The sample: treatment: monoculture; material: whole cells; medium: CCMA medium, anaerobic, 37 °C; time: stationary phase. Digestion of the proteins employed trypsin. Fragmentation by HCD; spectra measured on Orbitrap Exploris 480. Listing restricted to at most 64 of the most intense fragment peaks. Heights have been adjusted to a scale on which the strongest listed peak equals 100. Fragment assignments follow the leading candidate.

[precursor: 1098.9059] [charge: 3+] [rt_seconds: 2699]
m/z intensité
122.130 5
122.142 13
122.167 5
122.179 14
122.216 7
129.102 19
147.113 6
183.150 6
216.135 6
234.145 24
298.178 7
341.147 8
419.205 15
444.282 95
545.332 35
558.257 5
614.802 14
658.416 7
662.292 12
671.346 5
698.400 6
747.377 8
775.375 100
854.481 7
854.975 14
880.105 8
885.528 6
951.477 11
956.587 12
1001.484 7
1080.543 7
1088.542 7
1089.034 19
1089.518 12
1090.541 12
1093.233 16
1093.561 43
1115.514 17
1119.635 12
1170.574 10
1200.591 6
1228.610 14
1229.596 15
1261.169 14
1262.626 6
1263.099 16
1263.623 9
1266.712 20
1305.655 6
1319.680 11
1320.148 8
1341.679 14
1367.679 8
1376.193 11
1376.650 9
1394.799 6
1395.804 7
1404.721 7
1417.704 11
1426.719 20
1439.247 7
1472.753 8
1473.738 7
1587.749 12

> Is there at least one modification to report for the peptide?
No, there is none to report.

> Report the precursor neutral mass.
3293.696 Da, calculated as (m/z − 1.00728) × 3.

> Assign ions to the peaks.
129.102 y1-H2O+; 147.113 y1+; 216.135 y2-H2O+; 234.145 y2+; 298.178 int PLS; 341.147 int PEN; 419.205 b3+; 444.282 y4+; 545.332 y5+; 558.257 b9++; 614.802 b10++; 658.416 y6+; 662.292 b5+; 671.346 b11++; 747.377 a6+; 775.375 b6+; 854.481 y15++; 854.975 y15++ iso1; 956.587 y9+; 1001.484 b8+; 1088.542 b18++; 1089.034 b18++ iso1; 1093.233 precursor-NH3+++; 1093.561 precursor-NH3+++ iso1; 1115.514 b9+; 1119.635 y10+; 1228.610 b10+; 1266.712 y11+; 1341.679 b11+; 1394.799 y12+; 1395.804 y12+ iso1; 1417.704 b24-NH3++; 1587.749 b13+

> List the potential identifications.
1. RFDNEIPENILMDANQKFYANLITPLSK [0.99]

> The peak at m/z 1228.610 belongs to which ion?
Ion b10+ is the peak at m/z 1228.610: the first 10 residues (RFDNEIPENI), charge 1+.

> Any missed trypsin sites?
2 missed, following R1 and K17.